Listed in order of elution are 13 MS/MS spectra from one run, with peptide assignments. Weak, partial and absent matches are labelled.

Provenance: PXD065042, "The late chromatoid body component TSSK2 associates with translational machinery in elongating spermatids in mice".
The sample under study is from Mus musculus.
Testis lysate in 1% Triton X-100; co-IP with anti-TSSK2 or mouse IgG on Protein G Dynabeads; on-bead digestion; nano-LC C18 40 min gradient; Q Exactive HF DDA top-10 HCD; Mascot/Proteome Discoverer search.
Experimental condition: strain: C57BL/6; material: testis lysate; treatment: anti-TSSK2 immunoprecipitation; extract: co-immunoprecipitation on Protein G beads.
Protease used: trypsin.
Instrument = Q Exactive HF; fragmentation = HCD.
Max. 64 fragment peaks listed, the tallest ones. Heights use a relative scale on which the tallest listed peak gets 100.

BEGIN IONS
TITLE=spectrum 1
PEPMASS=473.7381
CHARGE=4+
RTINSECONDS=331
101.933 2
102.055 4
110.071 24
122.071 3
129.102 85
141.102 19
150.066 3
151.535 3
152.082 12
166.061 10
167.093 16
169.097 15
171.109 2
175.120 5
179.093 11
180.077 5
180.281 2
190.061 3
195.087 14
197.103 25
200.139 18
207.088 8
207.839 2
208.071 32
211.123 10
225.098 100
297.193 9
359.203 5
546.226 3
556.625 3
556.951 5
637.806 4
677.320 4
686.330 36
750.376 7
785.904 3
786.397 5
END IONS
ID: SHPAKPTNC[Carbamidomethyl]QQQRPSR
Confidence: 0.90
Modifications: carbamidomethylation on C9
Matched intensity: 55%
Bonds covered: 7 of 15
Assigned peaks: 110.071 (imm(H)), 141.102 (internal-PA-CO), 169.097 (internal-PA), 175.120 (y1), 197.103 (a2), 200.139 (internal-AK), 207.088 (b2-H2O), 225.098 (b2), 297.193 (internal-PAK), 359.203 (y3), 556.625 (y14^3), 637.806 (y10^2), 677.320 (y11-H2O^2), 686.330 (y11^2), 750.376 (y12^2), 785.904 (y13^2)

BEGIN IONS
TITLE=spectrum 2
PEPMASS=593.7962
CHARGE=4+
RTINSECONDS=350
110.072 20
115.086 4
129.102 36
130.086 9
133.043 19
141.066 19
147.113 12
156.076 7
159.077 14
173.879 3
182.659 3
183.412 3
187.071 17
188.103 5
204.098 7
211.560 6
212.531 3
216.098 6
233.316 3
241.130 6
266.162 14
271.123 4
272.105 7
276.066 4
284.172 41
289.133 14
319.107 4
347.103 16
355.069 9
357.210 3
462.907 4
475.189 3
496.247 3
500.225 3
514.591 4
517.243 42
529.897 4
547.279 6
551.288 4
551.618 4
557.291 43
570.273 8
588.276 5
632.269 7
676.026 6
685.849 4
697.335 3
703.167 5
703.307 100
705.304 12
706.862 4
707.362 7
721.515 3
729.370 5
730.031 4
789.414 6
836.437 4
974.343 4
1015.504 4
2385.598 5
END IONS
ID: ADC[Carbamidomethyl]KLDTRPGSRPEHRPDHK
Confidence: 0.99
Modifications: carbamidomethylation on C3
Matched intensity: 73%
Bonds covered: 10 of 19
Assigned peaks: 110.072 (imm(H)), 129.102 (y1-H2O), 130.086 (y1-NH3), 133.043 (imm(C(cam))), 147.113 (y1), 159.077 (a2), 187.071 (b2), 266.162 (y2-H2O), 276.066 (internal-DC[Carbamidomethyl]), 284.172 (y2), 289.133 (internal-C[Carbamidomethyl]K), 319.107 (a3), 347.103 (b3), 357.210 (internal-KLD), 496.247 (y4), 517.243 (internal-DC[Carbamidomethyl]KL), 547.279 (y18^4), 557.291 (y14^3), 570.273 (b5-H2O), 588.276 (b5), 676.026 (y17^3), 703.307 (b6), 706.862 (y12^2), 707.362 (y12^2+i), 729.370 (y18^3), 789.414 (y6), 1015.504 (y8)

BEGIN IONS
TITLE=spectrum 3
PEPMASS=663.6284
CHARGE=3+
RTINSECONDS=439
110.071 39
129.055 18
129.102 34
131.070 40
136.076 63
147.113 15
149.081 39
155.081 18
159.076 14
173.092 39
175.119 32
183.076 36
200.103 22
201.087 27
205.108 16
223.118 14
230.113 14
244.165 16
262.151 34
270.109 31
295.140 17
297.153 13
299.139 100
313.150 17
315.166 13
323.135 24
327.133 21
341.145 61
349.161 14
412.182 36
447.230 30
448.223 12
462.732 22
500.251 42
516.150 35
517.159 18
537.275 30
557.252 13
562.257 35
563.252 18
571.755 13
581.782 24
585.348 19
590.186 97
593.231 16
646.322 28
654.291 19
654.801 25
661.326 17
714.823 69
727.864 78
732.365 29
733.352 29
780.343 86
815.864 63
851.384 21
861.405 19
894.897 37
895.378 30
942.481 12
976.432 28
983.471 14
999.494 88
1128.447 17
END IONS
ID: EASAAMTNSSDRPC[Carbamidomethyl]QAHR
Confidence: 0.90
Modifications: carbamidomethylation on C14
Matched intensity: 31%
Bonds covered: 7 of 17
Assigned peaks: 110.071 (imm(H)), 173.092 (a2), 175.119 (y1), 183.076 (b2-H2O), 201.087 (b2), 230.113 (internal-ASA), 270.109 (b3-H2O), 341.145 (b4-H2O), 412.182 (b5-H2O), 462.732 (y7^2), 714.823 (y12^2), 780.343 (y13^2), 815.864 (y14^2), 851.384 (y15^2), 894.897 (y16^2)

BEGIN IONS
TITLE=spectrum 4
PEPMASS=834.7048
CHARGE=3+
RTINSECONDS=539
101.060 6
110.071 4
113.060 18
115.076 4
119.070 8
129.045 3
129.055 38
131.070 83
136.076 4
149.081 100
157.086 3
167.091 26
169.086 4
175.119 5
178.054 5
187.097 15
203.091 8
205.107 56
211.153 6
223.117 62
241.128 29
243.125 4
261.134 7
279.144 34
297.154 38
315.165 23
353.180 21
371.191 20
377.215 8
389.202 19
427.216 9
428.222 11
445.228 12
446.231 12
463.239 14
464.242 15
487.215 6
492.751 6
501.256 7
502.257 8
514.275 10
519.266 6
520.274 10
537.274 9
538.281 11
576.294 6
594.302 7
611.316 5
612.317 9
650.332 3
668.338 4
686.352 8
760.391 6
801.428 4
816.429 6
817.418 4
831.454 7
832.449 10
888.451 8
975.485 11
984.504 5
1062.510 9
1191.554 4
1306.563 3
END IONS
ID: GGSGGGSDKAGYTTDESSSSSLHTTR
Confidence: 0.90
Modifications: none
Matched intensity: 8%
Bonds covered: 9 of 25
Assigned peaks: 110.071 (imm(H)), 136.076 (imm(Y)), 175.119 (y1), 377.215 (y3), 514.275 (y4), 801.428 (y7), 888.451 (y8), 975.485 (y9), 1062.510 (y10), 1191.554 (y11), 1306.563 (y12)

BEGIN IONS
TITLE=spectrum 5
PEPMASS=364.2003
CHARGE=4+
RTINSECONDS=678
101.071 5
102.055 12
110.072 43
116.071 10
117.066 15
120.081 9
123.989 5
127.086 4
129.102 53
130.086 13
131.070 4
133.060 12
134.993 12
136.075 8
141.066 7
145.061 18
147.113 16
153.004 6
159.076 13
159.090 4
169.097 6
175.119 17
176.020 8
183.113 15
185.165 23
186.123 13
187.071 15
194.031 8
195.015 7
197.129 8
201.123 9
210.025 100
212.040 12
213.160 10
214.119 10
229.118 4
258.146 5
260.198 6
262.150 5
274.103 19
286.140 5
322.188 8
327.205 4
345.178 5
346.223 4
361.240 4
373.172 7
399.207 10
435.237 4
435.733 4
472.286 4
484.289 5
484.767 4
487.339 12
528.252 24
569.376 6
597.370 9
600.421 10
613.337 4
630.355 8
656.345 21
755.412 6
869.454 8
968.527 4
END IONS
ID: SGEVLVNVKEHSR
Confidence: 0.99
Modifications: none
Matched intensity: 30%
Bonds covered: 11 of 12
Assigned peaks: 102.055 (imm(E)), 110.072 (imm(H)), 117.066 (a2), 145.061 (b2), 175.119 (y1), 262.150 (y2), 274.103 (b3), 286.140 (internal-GEV), 345.178 (a4), 373.172 (b4), 399.207 (y3), 435.237 (y7^2), 484.767 (y8^2), 528.252 (y4), 656.345 (y5), 755.412 (y6), 869.454 (y7), 968.527 (y8)

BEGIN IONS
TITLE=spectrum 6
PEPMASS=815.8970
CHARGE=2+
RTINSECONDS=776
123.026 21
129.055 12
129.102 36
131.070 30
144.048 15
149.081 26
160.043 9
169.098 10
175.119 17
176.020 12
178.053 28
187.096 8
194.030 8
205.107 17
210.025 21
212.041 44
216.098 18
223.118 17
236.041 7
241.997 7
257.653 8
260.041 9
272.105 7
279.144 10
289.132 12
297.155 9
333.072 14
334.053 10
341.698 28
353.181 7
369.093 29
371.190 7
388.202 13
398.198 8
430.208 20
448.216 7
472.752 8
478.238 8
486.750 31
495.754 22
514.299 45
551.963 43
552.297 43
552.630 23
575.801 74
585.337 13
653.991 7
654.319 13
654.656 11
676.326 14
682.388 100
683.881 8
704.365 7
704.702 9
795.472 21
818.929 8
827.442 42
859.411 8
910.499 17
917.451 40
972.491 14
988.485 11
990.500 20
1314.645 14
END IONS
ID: NTTPTGAAPPAGMTSTR
Confidence: 0.90
Modifications: none
Matched intensity: 8%
Bonds covered: 5 of 16
Assigned peaks: 175.119 (y1), 216.098 (b2), 917.451 (y9), 988.485 (y10), 1314.645 (y14)

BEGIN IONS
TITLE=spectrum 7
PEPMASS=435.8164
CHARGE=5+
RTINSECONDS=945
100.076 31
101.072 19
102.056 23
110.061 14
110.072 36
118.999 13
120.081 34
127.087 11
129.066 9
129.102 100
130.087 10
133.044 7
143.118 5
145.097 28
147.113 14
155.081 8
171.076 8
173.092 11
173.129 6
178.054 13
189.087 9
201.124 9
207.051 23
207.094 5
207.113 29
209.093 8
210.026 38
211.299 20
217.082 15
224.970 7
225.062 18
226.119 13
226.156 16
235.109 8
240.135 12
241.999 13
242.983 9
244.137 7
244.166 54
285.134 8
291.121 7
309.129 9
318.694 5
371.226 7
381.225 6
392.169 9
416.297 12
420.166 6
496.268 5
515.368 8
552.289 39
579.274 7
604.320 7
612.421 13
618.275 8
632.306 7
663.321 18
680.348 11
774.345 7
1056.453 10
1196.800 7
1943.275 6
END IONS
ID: ATDKSFVEKLC[Carbamidomethyl]SEQGNHPK
Confidence: 0.90
Modifications: carbamidomethylation on C11
Matched intensity: 49%
Bonds covered: 7 of 18
Assigned peaks: 101.072 (imm(Q)), 102.056 (imm(E)), 110.072 (imm(H)), 120.081 (imm(F)), 129.102 (y1-H2O), 130.087 (y1-NH3), 133.044 (imm(C(cam))), 145.097 (a2), 147.113 (y1), 155.081 (b2-H2O), 173.092 (b2), 226.156 (y2-H2O), 244.166 (y2), 309.129 (internal-GNH), 381.225 (y3), 552.289 (y5), 632.306 (b6-H2O), 663.321 (y6-NH3), 680.348 (y6), 1056.453 (y9)

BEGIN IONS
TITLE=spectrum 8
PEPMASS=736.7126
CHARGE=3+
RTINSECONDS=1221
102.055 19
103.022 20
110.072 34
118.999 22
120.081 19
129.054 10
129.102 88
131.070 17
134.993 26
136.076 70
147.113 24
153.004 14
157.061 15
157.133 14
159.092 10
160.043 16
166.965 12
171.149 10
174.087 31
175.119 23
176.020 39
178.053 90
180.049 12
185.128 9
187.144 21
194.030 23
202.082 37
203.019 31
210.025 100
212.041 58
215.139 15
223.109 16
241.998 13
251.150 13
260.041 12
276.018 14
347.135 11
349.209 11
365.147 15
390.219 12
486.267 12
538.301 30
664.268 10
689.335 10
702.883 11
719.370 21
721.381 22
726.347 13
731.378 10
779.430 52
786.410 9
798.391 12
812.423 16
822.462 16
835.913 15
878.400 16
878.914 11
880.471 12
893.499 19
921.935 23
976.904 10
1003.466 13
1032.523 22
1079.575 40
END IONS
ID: FRGQAEDRQPVTVADYISR
Confidence: 0.60
Assigned peaks: 102.055 (imm(E)), 120.081 (imm(F)), 136.076 (imm(Y)), 175.119 (y1), 538.301 (y4), 689.335 (b6), 702.883 (y12^2), 835.913 (b15^2)

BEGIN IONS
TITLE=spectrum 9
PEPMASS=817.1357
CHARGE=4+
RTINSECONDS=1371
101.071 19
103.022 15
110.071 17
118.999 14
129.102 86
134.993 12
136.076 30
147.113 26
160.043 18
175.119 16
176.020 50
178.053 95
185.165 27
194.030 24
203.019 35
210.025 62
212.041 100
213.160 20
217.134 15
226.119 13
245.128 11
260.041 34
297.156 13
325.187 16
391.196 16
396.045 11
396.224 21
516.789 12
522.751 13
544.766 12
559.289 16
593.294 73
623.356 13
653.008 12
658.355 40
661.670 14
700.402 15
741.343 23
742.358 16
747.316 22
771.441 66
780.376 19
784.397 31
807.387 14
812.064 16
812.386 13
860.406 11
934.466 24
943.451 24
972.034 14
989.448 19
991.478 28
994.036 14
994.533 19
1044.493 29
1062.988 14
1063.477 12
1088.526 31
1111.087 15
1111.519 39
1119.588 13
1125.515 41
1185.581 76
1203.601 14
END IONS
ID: SSGREETPVTPFEESTEEEREQEEAAALK
Confidence: 0.90
Modifications: none
Matched intensity: 19%
Bonds covered: 7 of 28
Assigned peaks: 101.071 (imm(Q)), 129.102 (y1-H2O), 147.113 (y1), 522.751 (b10^2), 741.343 (y19^3), 747.316 (b7), 860.406 (y15^2), 943.451 (b9), 989.448 (y17^2), 1044.493 (b10), 1062.988 (y18^2), 1111.519 (y19^2)

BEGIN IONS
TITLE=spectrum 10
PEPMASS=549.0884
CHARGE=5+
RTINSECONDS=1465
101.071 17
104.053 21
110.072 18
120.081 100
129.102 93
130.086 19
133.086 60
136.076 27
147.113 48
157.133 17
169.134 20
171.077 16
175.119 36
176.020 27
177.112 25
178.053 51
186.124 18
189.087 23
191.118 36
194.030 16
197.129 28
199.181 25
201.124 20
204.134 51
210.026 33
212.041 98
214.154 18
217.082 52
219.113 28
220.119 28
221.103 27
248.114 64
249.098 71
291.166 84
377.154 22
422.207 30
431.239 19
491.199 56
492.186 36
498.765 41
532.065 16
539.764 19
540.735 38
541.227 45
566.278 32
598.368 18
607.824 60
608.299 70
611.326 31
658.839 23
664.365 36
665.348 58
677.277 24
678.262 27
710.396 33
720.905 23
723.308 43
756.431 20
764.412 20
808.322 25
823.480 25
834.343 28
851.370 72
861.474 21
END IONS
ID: FAANPNQNKNMALLSQLYHSPARR
Confidence: 0.90
Modifications: none
Matched intensity: 18%
Bonds covered: 6 of 23
Assigned peaks: 101.071 (imm(Q)), 104.053 (imm(M)), 110.072 (imm(H)), 120.081 (imm(F)), 136.076 (imm(Y)), 175.119 (y1), 191.118 (a2), 219.113 (b2), 607.824 (y10^2), 664.365 (y11^2), 720.905 (y12^2), 756.431 (y13^2)

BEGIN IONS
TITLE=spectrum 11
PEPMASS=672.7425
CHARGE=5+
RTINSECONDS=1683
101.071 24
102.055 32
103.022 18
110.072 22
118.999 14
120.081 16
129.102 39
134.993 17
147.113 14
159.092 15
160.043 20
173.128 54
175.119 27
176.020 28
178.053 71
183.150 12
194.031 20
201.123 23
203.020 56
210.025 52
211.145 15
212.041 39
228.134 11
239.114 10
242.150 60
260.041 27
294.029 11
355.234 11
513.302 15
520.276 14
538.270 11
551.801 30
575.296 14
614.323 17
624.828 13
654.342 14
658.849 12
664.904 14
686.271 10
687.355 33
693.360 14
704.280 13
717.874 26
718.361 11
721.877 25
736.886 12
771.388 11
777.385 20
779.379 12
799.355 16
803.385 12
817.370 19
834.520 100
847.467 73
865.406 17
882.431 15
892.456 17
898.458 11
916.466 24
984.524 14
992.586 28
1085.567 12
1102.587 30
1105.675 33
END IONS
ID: TVGADHHFPIIQGVSTEQGSAAATHPLFSLDR
Confidence: 0.90
Modifications: none
Matched intensity: 32%
Bonds covered: 13 of 31
Assigned peaks: 101.071 (imm(Q)), 102.055 (imm(E)), 110.072 (imm(H)), 120.081 (imm(F)), 173.128 (a2), 175.119 (y1), 201.123 (b2), 228.134 (internal-VGA), 355.234 (internal-IIQ), 538.270 (b10^2), 614.323 (y11^2), 658.849 (b12^2), 687.355 (b13^2), 693.360 (y13^2), 721.877 (y14^2), 736.886 (b14^2), 771.388 (b15-H2O^2), 777.385 (y15-NH3^2), 847.467 (y7), 865.406 (b8), 984.524 (y8), 1085.567 (y9)

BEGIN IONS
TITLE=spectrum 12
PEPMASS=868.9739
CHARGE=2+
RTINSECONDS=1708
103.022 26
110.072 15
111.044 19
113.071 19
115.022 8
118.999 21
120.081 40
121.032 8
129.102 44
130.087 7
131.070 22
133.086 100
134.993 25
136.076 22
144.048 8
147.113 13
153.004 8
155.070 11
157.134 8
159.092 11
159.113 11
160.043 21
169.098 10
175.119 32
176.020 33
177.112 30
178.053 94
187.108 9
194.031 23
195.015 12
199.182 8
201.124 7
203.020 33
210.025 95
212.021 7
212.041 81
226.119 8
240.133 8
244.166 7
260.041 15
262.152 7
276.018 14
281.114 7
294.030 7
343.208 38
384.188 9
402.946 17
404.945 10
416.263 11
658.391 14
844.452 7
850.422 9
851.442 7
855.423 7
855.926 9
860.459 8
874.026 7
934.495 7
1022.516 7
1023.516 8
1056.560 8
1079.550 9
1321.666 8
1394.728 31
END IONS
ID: SVRPYTVFELEQIR
Confidence: 0.90
Modifications: none
Matched intensity: 20%
Bonds covered: 6 of 13
Assigned peaks: 120.081 (imm(F)), 136.076 (imm(Y)), 159.113 (a2), 169.098 (b2-H2O), 175.119 (y1), 187.108 (b2), 343.208 (b3), 416.263 (y3), 658.391 (y5), 860.459 (prec-NH3^2), 934.495 (y7), 1079.550 (b9), 1321.666 (b11), 1394.728 (y11)

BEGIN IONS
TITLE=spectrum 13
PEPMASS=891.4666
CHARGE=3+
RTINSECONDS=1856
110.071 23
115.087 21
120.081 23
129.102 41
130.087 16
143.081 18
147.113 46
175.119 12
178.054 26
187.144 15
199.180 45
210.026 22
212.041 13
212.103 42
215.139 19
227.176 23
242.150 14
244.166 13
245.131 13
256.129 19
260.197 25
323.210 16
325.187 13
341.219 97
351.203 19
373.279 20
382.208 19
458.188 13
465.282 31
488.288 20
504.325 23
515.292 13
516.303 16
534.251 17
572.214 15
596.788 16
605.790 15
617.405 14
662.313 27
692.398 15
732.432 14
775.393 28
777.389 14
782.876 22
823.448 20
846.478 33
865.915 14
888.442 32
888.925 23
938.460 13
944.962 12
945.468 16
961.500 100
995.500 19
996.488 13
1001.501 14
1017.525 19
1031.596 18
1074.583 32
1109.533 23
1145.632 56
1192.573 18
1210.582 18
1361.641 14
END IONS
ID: LAKDVASLGSQLQDTQELLQEETR
Confidence: 0.90
Modifications: none
Matched intensity: 9%
Bonds covered: 7 of 23
Assigned peaks: 175.119 (y1), 534.251 (y4), 662.313 (y5), 775.393 (y6), 865.915 (y14^2), 1017.525 (y8), 1361.641 (y11)